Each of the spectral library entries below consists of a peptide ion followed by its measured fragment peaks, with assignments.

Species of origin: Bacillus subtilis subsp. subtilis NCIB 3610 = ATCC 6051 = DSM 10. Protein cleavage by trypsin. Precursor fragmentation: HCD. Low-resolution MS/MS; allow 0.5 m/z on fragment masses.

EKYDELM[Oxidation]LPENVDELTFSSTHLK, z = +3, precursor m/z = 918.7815
```text
214.13|21
215.13|22
221.18|17
227.09|51
233.21|19
240.19|64
244.11|19
245.11|40
251.18|26
258.16|22 [b2]
260.21|28 [y2]
261.20|25
326.15|19
341.15|95
342.13|23
358.10|35
372.16|17
386.13|20
397.19|55 [y3]
398.16|21 [y3 isotope]
412.26|22
413.23|27
440.15|43
441.09|27
454.16|18
498.25|30 [y4]
518.27|18 [b4-H2O]
526.19|21
538.11|24
555.22|46
556.10|18
560.17|18
585.30|32 [y5]
586.19|19
665.26|19 [b5]
667.04|20
668.13|25
672.21|71 [y6]
673.19|47
674.22|24
684.15|20
774.24|19
797.28|19 [b13++]
819.34|73 [y7]
820.34|43 [y7 isotope]
859.33|39 [y15++]
901.24|17
907.14|23
908.30|20
910.66|37
921.40|100
922.39|26
925.28|21 [b7]
957.76|21
974.39|19
975.50|20
1020.35|23 [b8-H2O]
1021.40|22
1033.50|37 [y9]
1034.48|37
1038.35|37 [b8]
1039.44|36
1040.31|17
1162.55|22 [y10]
```
How sure: 99%

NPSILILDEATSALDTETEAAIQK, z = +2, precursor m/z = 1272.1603
```text
201.02|6
212.19|24 [b2]
227.19|9
242.14|7
257.14|10 [y2-H2O]
258.08|19 [y2-NH3]
263.24|13
264.15|9
275.18|18 [y2]
280.11|9
281.10|54 [b3-H2O]
282.27|6
298.26|16
299.21|16
314.17|7
376.10|30
377.09|8
383.27|7
384.23|7
388.20|23 [y3]
394.27|62 [b4-H2O]
395.28|15
411.18|19
412.16|45 [b4]
413.16|6 [b4 isotope]
459.23|32 [y4]
480.21|7
496.34|8
497.34|18 [a5]
507.20|16 [b5-H2O]
508.25|39 [b5-NH3]
524.19|22
525.20|100 [b5]
526.18|19 [b5 isotope]
530.16|29 [y5]
541.96|8
557.04|6
593.22|7
603.25|8
610.33|14 [a6]
620.30|10 [b6-H2O]
621.26|20 [b6-NH3]
637.33|11
638.29|68 [b6]
639.27|12 [b6 isotope]
659.22|13 [y6]
716.30|7
723.57|5 [a7]
734.45|13 [b7-NH3]
751.35|21 [b7]
752.49|9 [b7 isotope]
760.31|23 [y7]
831.23|6
866.33|10 [b8]
889.25|12 [y8]
953.33|8 [y18++]
990.54|18 [y9]
991.49|6 [y9 isotope]
995.42|10 [b9]
1066.43|8 [b10]
1105.43|21 [y10]
1106.32|9 [y10 isotope]
1149.61|10 [b11-H2O]
1167.80|8 [b11]
```
How sure: 99%